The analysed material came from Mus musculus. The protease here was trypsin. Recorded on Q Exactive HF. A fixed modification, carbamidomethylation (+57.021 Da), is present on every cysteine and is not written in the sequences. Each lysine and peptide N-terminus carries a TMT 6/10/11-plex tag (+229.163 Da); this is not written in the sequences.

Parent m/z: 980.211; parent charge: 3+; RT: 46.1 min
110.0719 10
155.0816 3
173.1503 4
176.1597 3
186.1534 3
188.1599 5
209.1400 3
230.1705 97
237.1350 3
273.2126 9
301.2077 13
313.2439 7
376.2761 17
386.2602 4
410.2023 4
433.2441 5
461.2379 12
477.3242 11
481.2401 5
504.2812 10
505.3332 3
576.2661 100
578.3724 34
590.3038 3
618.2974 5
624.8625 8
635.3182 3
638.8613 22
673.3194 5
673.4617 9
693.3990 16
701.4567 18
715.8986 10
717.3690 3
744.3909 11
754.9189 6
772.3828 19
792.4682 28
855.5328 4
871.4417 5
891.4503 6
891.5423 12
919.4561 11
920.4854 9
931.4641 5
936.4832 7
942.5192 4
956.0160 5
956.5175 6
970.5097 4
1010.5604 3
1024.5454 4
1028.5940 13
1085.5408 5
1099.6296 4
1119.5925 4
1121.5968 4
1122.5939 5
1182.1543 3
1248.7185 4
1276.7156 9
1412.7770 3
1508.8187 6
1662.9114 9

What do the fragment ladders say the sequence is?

The neutral mass is 2937.611 Da for the 3+ precursor at m/z 980.211.

y series, C-terminal residue first, counted from water plus a proton (19.018):
y1 376.2761: +357.2583 = K(+229.16)
y2 477.3242: +101.0481 = T
y3 578.3724: +101.0482 = T
y4 693.3990: +115.0266 = D
y5 792.4682: +99.0692 = V
y6 891.5423: +99.0741 = V
y7 1028.5940: +137.0517 = H
y8 1099.6296: +71.0356 = A
y? 1508.8187: +409.1891 = an unresolved gap
y? 1662.9114: +154.0927 = a gap (could be G + P, in either order)
Taking the last y ion from MH+ leaves 1275.71 = an unresolved gap

Starting from a proton (1.007), the b series reads from the N-terminus:
b1 301.2077: +300.2004 = A with the terminal +229.16
b2 461.2379: +160.0302 = C(+57.02)
b3 576.2661: +115.0282 = D
b4 673.3194: +97.0533 = P
b5 772.3828: +99.0634 = V
b6 919.4561: +147.0733 = F
b7 1276.7156: +357.2595 = K(+229.16)

Reading, N- to C-terminus: ACDPVFK[gap 154.0927][gap 409.1891]AHVVDTTK (unresolved stretches are given as masses).

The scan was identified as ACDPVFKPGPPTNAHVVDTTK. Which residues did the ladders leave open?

Gap 154.0927 -> PG (154.074)
Gap 409.1891 -> PPTN (409.196)
Peptide mass: 2937.599 Da (calculated).

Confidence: 99%
Peaks accounted for: immonium H = 110.0719, internal PG = 155.0816, internal HV-CO = 209.1400, cleaved tag = 230.1705, internal HV = 237.1350, a1 = 273.2126, b1 = 301.2077, y1 = 376.2761, internal PPTN = 410.2023, a2 = 433.2441, b2 = 461.2379, y2 = 477.3242, internal PPTNA = 481.2401, internal FK = 505.3332, b3 = 576.2661, y3 = 578.3724, internal PPTNAH = 618.2974, b7++ = 638.8613, b4 = 673.3194, y4 = 693.3990, internal PVFK = 701.4567, b9++ = 715.8986, a5 = 744.3909, y12++ = 754.9189, b5 = 772.3828, y5 = 792.4682, internal PVFKPG = 855.5328, y6 = 891.5423, b6 = 919.4561, b14++ = 956.0160, b14++ iso1 = 956.5175, b15++ = 1024.5454, y7 = 1028.5940, y8 = 1099.6296, a7 = 1248.7185, b7 = 1276.7156, b9-H2O = 1412.7770, y12 = 1508.8187, y14 = 1662.9114